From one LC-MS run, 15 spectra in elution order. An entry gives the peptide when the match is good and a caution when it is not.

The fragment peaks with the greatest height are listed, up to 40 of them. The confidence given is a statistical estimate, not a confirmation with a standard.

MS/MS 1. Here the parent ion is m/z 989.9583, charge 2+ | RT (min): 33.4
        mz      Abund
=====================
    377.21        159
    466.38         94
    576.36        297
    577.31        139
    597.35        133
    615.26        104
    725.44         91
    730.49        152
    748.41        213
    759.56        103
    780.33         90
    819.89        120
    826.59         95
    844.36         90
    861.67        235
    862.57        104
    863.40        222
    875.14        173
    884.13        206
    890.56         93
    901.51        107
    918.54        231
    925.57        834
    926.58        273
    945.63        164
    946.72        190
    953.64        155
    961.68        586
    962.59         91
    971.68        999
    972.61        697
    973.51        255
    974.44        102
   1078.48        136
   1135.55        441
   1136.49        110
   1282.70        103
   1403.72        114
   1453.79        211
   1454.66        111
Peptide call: LVQGQGNFGSQGN(+0.98)DGAAAMR
Probability: 0.75
Also possible: LVQGQGNFGSQ(+0.98)GNDGAAAMR, probability 0.10
Protein's organism: Cutibacterium granulosum; Measured neutral mass: 1977.902 Da
Assigned peaks (best match): y(3) = 377.21; y(6) = 576.36; y(9) = 863.40; y(11) = 1078.48; y(12) = 1135.55; y(13) = 1282.70; y(15) = 1453.79; y(17)²⁺ = 819.89; y(18)²⁺ = 884.13; b(8) = 844.36; b(9) = 901.51; b(14) = 1403.72; b(8)-H2O = 826.59; y(6) M+1 = 577.31; y(12) M+1 = 1136.49; y(15) M+1 = 1454.66

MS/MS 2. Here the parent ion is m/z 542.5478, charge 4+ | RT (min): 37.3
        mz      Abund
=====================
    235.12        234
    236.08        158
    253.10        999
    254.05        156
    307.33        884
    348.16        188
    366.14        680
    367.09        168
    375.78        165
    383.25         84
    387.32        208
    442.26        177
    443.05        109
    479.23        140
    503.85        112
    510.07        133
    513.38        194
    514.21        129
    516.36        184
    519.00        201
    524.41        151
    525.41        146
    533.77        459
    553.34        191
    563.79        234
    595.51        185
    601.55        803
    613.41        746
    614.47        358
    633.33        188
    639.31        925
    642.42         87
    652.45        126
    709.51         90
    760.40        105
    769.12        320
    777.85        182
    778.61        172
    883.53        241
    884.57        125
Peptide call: DHIILRPQEISN(+0.98)HPEVIR
Probability: 0.45
Also possible: DHIILRPQ(+0.98)EISNHPEVIR, probability 0.35
Measured neutral mass: 2166.162 Da
Assigned peaks (best match): y(3) = 387.32; y(4) = 516.36; y(5) = 613.41; y(5)²⁺ = 307.33; y(6)²⁺ = 375.78; y(9)²⁺ = 533.77; y(15)³⁺ = 601.55; y(16)³⁺ = 639.31; b(2) = 253.10; b(3) = 366.14; b(4) = 479.23; b(12)²⁺ = 709.51; b(13)²⁺ = 777.85; b(2)-H2O = 235.12; b(3)-H2O = 348.16; b(13)-H2O²⁺ = 769.12; b(3) M+1 = 367.09; y(5) M+1 = 614.47

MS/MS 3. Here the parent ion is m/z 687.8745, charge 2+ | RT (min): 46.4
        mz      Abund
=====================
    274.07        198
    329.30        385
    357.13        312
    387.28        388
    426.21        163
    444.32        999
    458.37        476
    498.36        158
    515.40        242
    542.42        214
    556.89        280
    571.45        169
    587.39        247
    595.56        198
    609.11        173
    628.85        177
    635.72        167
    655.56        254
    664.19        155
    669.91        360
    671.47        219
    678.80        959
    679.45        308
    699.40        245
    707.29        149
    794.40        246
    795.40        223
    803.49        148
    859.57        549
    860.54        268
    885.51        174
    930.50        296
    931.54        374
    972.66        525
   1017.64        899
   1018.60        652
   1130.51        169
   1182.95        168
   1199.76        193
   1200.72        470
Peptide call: LSGVSAC(+57.02)QIALVR as its M+1 isotope
Probability: 0.75
Also possible: LSGVSAC(+57.02)Q(+0.98)IALVR, probability 0.10
Protein's organism: Cutibacterium granulosum; Measured neutral mass: 1373.734 Da (M+1 peak)
Assigned peaks (best match): y(3) = 387.28; y(4) = 458.37; y(5) = 571.45; y(6) = 699.40; y(7) = 859.57; y(8) = 930.50; y(9) = 1017.64; y(11)²⁺ = 587.39; b(4) = 357.13; b(5) = 444.32; b(6) = 515.40; b(8) = 803.49; b(12) = 1199.76; b(5)-H2O = 426.21; a(4) = 329.30; parent-H2O²⁺ = 678.80; y(7) M+1 = 860.54; y(9) M+1 = 1018.60

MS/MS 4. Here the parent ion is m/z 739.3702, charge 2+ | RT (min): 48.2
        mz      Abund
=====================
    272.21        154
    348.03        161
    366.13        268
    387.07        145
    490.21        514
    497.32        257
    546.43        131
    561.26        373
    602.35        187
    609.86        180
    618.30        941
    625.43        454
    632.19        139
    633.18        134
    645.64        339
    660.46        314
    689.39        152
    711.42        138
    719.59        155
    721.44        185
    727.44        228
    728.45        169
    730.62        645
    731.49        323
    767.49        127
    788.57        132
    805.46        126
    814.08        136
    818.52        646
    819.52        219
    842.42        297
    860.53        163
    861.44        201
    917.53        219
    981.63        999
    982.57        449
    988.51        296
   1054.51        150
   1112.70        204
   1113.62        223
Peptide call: IDHMYSIGAPFAR
Probability: 0.99
Also possible: none
Mass error: +5.1 ppm; Protein's organism: Cutibacterium granulosum; Measured neutral mass: 1476.726 Da; Termini: one end was not made by the enzyme
Assigned peaks: y(4) = 490.21; y(5) = 561.26; y(6) = 618.30; y(7) = 731.49; y(8) = 818.52; y(9) = 981.63; y(10) = 1112.70; y(11)²⁺ = 625.43; b(3) = 366.13; b(4) = 497.32; b(5) = 660.46; b(7) = 860.53; b(8) = 917.53; b(9) = 988.51; b(7)-H2O = 842.42; parent-H2O²⁺ = 730.62; y(8) M+1 = 819.52; y(9) M+1 = 982.57

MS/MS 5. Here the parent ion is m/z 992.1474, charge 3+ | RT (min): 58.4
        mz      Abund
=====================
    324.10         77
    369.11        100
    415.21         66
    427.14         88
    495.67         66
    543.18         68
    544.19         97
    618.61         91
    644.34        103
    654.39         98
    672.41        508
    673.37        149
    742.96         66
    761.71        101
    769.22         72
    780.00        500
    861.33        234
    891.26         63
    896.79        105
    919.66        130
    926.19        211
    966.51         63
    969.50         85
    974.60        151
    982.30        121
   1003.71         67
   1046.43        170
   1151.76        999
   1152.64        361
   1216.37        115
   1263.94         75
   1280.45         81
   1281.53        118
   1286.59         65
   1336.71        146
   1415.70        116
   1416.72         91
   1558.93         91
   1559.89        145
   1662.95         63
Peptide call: WVQEEPINQGAYPYMNNHLAAELSAK as its M+1 isotope
Probability: 0.85
Also possible: none
Protein's organism: Cutibacterium granulosum; Measured neutral mass: 2973.420 Da (M+1 peak)
Assigned peaks: y(6) = 618.61; y(14) = 1558.93; y(14)²⁺ = 780.00; y(15)²⁺ = 861.33; y(19)²⁺ = 1046.43; y(21)²⁺ = 1151.76; y(22)²⁺ = 1216.37; b(4) = 543.18; b(5) = 672.41; b(6) = 769.22; b(12) = 1415.70; a(5) = 644.34; b(5)-H2O or y(18)-H2O³⁺ = 654.39; y(16)²⁺ or y(24)³⁺ = 896.79; b(5) M+1 = 673.37; b(12) M+1 = 1416.72

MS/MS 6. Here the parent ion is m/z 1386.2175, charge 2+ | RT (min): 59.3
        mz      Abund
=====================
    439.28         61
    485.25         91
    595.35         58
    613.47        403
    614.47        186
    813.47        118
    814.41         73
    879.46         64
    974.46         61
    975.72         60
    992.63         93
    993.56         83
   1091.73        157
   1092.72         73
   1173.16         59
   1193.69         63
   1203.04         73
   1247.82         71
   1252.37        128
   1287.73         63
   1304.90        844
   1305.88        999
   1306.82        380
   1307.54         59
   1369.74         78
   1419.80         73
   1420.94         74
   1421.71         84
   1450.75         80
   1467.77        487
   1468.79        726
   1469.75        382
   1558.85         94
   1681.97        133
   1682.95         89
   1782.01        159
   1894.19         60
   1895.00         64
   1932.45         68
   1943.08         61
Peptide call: MHVAAGGPGTIVTC(+57.02)N(+0.98)GSFSISIPLAGKK
Probability: 0.90
Also possible: none
Mass error: +2.1 ppm; Protein's organism: Cutibacterium granulosum; Measured neutral mass: 2770.420 Da
Assigned peaks: y(6) = 613.47; y(8) = 813.47; y(12) = 1247.82; y(13) = 1304.90; y(14) = 1419.80; y(25)²⁺ = 1203.04; y(26)²⁺ = 1252.37; b(4) = 439.28; b(10) = 879.46; b(11) = 992.63; b(12) = 1091.73; b(15) = 1467.77; y(6)-H2O = 595.35; y(13)-NH3 = 1287.73; y(25)-H2O²⁺ = 1193.69; b(11)-H2O = 974.46; b(15)-NH3 = 1450.75; y(6) M+1 = 614.47; y(8) M+1 = 814.41; b(12) M+1 = 1092.72; y(14) M+1 = 1420.94

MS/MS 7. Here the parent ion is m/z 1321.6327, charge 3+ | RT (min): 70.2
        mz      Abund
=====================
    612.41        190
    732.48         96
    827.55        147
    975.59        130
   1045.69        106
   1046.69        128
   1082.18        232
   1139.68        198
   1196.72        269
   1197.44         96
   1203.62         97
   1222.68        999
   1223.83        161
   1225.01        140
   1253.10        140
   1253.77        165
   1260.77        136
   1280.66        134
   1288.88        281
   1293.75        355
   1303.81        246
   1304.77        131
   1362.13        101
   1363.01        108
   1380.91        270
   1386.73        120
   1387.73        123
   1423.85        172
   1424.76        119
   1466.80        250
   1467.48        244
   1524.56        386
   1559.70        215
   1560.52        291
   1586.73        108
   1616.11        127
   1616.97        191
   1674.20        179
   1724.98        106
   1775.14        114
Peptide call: IATETTDLADGDLAALNN(+0.98)SFGFGGHNVTLAFTN(+0.98)QHATR
Probability: 0.45
Also possible: IATETTDLADGDLAALNN(+0.98)SFGFGGHNVTLAFTNQ(+0.98)HATR, probability 0.10; IATETTDLADGDLAALN(+0.98)NSFGFGGHNVTLAFTN(+0.98)QHATR, probability 0.10; IATETTDLADGDLAALNNSFGFGGHN(+0.98)VTLAFTN(+0.98)QHATR, probability 0.10
Measured neutral mass: 3961.876 Da
Assigned peaks (best match): y(5) = 612.41; y(8) = 975.59; y(11) = 1260.77; y(16) = 1724.98; y(20)²⁺ = 1082.18; y(22)²⁺ = 1196.72; y(23)²⁺ = 1253.10; y(24)²⁺ = 1288.88; y(26)²⁺ = 1380.91; y(28)²⁺ = 1466.80; y(29)²⁺ = 1524.56; y(31)²⁺ = 1616.11; y(32)²⁺ = 1674.20; y(34)²⁺ = 1775.14; b(7) = 732.48; b(12) = 1203.62; b(14) = 1387.73; b(8)-H2O = 827.55; b(26)-H2O²⁺ = 1293.75; b(21)²⁺ or y(9) = 1046.69; y(21)²⁺ or b(23)-H2O²⁺ = 1139.68

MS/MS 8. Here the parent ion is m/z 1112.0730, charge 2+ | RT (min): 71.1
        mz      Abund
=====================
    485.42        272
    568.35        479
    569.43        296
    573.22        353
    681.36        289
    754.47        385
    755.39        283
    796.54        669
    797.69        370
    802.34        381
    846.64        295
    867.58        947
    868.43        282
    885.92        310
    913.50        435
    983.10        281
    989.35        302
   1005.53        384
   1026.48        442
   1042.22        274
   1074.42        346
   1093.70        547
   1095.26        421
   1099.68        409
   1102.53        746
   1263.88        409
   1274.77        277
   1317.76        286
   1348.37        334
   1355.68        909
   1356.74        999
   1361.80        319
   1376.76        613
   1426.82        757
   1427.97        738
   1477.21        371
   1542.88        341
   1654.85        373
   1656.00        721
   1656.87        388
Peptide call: IAFHVLDAPDEEVGALADALR as its M+1 isotope
Probability: 0.80
Also possible: none
Measured neutral mass: 2222.131 Da (M+1 peak)
Assigned peaks: y(13) = 1355.68; y(14) = 1426.82; y(16) = 1654.85; b(5) = 568.35; b(6) = 681.36; b(7) = 796.54; b(8) = 867.58; parent-H2O²⁺ = 1102.53; b(7) M+1 = 797.69; b(8) M+1 = 868.43; y(14) M+1 = 1427.97

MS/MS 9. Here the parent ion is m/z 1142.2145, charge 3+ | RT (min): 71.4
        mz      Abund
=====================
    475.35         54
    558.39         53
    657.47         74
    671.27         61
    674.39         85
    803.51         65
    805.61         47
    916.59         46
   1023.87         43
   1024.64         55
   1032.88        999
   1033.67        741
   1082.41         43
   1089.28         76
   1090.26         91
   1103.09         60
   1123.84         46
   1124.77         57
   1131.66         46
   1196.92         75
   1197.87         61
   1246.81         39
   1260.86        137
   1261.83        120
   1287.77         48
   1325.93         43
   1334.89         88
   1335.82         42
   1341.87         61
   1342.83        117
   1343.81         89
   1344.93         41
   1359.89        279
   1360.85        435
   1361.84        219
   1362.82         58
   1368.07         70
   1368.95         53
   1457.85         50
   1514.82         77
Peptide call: TLVNTNIFQSQIPGGMLSN(+0.98)M(+15.99)ESQLEAQGAGDR as its M+1 isotope
Probability: 0.85
Also possible: none
Protein's organism: Cutibacterium granulosum; Measured neutral mass: 3423.622 Da (M+1 peak)
Assigned peaks: y(5) = 475.35; y(7) = 674.39; y(8) = 803.51; y(9) = 916.59; y(11) = 1131.66; y(12) = 1260.86; y(15)²⁺ = 805.61; y(20)²⁺ = 1032.88; y(25)²⁺ = 1334.89; b(11) = 1246.81; b(12) = 1359.89; y(7)-NH3 = 657.47; b(12)-H2O = 1341.87; b(12)-NH3 = 1342.83; y(12) M+1 = 1261.83; b(12)-NH3 M+1 = 1343.81

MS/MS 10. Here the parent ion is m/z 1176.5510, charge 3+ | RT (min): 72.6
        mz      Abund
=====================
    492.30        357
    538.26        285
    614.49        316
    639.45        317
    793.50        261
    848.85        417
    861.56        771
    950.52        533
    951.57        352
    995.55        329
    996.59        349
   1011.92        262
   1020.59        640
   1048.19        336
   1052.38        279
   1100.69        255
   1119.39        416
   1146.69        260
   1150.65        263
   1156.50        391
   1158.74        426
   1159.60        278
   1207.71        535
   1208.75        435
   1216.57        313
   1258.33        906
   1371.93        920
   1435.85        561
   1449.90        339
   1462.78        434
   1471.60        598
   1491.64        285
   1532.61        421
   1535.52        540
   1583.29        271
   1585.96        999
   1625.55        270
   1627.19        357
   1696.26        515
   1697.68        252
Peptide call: NYWGYNTLGFFAPHAAYC(+57.02)SVGSLGQQVDEFK as its M+1 isotope
Probability: 0.85
Also possible: none
Protein's organism: Cutibacterium granulosum; Measured neutral mass: 3526.631 Da (M+1 peak)
Assigned peaks: y(4) = 538.26; y(8) = 950.52; y(10) = 1150.65; y(11) = 1207.71; y(21)²⁺ = 1156.50; y(23)²⁺ = 1258.33; y(28)²⁺ = 1532.61; y(29)²⁺ = 1625.55; b(10) = 1216.57; y(30)-H2O²⁺ = 1697.68; b(9)-NH3 = 1052.38; b(15)-H2O²⁺ = 861.56; y(8) M+1 = 951.57; y(11) M+1 = 1208.75

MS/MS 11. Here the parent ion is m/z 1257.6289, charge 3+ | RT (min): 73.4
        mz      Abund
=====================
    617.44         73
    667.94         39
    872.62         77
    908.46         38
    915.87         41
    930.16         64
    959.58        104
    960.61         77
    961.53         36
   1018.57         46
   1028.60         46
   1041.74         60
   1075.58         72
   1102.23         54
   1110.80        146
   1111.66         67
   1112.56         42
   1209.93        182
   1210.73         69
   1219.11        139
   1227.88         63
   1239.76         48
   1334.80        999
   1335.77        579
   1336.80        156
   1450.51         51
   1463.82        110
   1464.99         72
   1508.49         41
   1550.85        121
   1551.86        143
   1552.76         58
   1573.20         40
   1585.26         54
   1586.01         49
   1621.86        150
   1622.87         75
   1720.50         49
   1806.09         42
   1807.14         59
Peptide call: SIVVLDEDGTVVHTQ(+0.98)LVDDIASEPDYSAALDAVQGK
Probability: 0.40
Also possible: SIVVLDEDGTVVHTQLVDDIASEPDYSAALDAVQGK as its M+1 isotope, probability 0.35
Measured neutral mass: 3769.865 Da
Assigned peaks (best match): y(6) = 617.44; y(9) = 872.62; y(10) = 959.58; y(13) = 1334.80; y(13)²⁺ = 667.94; y(14) = 1463.82; y(15) = 1550.85; y(16) = 1621.86; y(29)²⁺ = 1508.49; b(12) = 1227.88; b(17) = 1807.14; b(20)²⁺ = 1075.58; b(23)²⁺ = 1219.11; b(27)²⁺ = 1450.51; b(33)²⁺ = 1720.50; b(21)-H2O²⁺ = 1102.23; b(11)-H2O or b(21)²⁺ = 1110.80; y(10) M+1 = 960.61; y(13) M+1 = 1335.77; y(14) M+1 = 1464.99; y(15) M+1 = 1551.86; y(16) M+1 = 1622.87

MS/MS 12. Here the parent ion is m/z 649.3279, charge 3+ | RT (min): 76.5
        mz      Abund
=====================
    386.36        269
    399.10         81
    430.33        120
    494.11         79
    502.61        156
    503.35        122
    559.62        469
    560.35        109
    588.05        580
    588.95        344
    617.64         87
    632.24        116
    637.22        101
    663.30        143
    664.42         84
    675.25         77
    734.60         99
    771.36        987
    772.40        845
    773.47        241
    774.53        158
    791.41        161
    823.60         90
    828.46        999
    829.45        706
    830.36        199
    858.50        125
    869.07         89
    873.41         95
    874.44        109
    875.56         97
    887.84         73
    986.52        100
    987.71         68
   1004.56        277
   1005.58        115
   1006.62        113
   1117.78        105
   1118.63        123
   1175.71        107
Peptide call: MVVTDLITMLGPEDPDAK as its M+1 isotope
Probability: 0.90
Also possible: none
Measured neutral mass: 1944.962 Da (M+1 peak)
Assigned peaks: y(4) = 430.33; y(7) = 771.36; y(7)²⁺ = 386.36; y(8) = 828.46; b(8) = 873.41; b(9) = 1004.56; b(10) = 1117.78; b(10)²⁺ = 559.62; b(11)²⁺ = 588.05; b(9)-H2O = 986.52; b(9)-H2O²⁺ = 494.11; b(9)-H2O M+1 = 987.71; b(9) M+1 = 1005.58

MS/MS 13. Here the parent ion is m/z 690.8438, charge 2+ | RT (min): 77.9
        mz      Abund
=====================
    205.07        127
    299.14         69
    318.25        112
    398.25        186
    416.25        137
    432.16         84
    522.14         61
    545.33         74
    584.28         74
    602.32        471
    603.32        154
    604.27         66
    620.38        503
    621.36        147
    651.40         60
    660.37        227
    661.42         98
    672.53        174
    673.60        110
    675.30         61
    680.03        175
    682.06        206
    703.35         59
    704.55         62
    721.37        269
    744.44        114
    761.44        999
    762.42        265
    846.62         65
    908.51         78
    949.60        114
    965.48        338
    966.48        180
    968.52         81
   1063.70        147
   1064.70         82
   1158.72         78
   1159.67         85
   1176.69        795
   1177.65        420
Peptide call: NTTVGFTDLNLW
Probability: 0.99
Also possible: none
Mass error: +0.7 ppm; Measured neutral mass: 1379.673 Da; Termini: one end was not made by the enzyme
Assigned peaks: y(1) = 205.07; y(2) = 318.25; y(3) = 432.16; y(4) = 545.33; y(5) = 660.37; y(6) = 761.44; y(7) = 908.51; y(8) = 965.48; b(4) = 416.25; b(6) = 620.38; b(7) = 721.37; b(9) = 949.60; b(10) = 1063.70; b(11) = 1176.69; y(6)-NH3 = 744.44; b(3)-H2O = 299.14; b(4)-H2O = 398.25; b(6)-H2O = 602.32; b(7)-H2O = 703.35; b(7)-NH3 = 704.55; b(11)-H2O = 1158.72; b(11)-NH3 = 1159.67; parent-H2O²⁺ = 682.06; b(6) M+1 = 621.36; y(5) M+1 = 661.42; y(6) M+1 = 762.42; y(8) M+1 = 966.48; b(11) M+1 = 1177.65

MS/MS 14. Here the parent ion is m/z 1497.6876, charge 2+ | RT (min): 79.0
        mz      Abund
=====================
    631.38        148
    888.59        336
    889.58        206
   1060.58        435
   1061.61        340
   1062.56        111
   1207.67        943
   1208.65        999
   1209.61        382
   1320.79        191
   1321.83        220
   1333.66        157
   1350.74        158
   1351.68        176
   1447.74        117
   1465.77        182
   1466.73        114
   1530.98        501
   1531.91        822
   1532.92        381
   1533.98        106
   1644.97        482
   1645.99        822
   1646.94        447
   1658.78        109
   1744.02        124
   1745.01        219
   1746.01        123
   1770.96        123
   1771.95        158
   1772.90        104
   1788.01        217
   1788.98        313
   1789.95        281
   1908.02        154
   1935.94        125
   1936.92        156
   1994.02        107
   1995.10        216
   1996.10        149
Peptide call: NGFMN(+0.98)YDSASYVNPLIFGDGAEGITNAR
Probability: 0.20
Also possible: N(+0.98)GFMNYDSASYVNPLIFGDGAEGITNAR, probability 0.10
Measured neutral mass: 2993.361 Da
Assigned peaks (best match): y(6) = 631.38; y(9) = 888.59; y(11) = 1060.58; y(12) = 1207.67; y(13) = 1320.79; y(15) = 1530.98; y(16) = 1644.97; y(17) = 1744.02; y(19) = 1994.02; b(12) = 1350.74; b(16) = 1788.01; b(12)-NH3 = 1333.66; b(13)-NH3 = 1447.74; b(16)-NH3 = 1770.96; y(9) M+1 = 889.58; y(11) M+1 = 1061.61; b(16)-NH3 M+1 = 1771.95

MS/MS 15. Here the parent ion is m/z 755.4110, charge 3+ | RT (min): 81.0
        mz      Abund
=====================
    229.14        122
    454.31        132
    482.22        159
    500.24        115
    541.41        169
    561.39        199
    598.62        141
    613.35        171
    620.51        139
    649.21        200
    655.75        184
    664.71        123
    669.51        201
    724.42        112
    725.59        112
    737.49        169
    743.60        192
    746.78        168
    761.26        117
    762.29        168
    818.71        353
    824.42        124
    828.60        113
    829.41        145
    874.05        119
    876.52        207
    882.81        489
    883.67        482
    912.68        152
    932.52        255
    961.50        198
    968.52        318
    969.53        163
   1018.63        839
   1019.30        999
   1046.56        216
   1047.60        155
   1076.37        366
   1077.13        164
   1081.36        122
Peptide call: LDN(+0.98)GVELLIHIGIDTVELDGK
Probability: 0.90
Also possible: none
Mass error: +7.2 ppm; Protein's organism: Cutibacterium granulosum; Measured neutral mass: 2263.211 Da
Assigned peaks: y(5) = 561.39; y(7) = 761.26; y(8) = 876.52; y(10) = 1046.56; y(12)²⁺ = 649.21; y(14)²⁺ = 762.29; y(15)²⁺ = 818.71; y(16)²⁺ = 882.81; y(17)²⁺ = 932.52; y(18)²⁺ = 961.50; y(19)²⁺ = 1018.63; y(20)²⁺ = 1076.37; b(2) = 229.14; b(5) = 500.24; b(9) = 968.52; y(16)-H2O²⁺ = 874.05; b(5)-H2O = 482.22; b(7)-H2O = 724.42; b(9) M+1 = 969.53; y(10) M+1 = 1047.60

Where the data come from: Organism(s): Cutibacterium granulosum DSM 20700. The peptides come from proteins digested with trypsin. Precursors were fragmented using CID; instrument: Orbitrap Fusion Lumos. Fragments were measured at unit resolution, so match them within 0.5 m/z.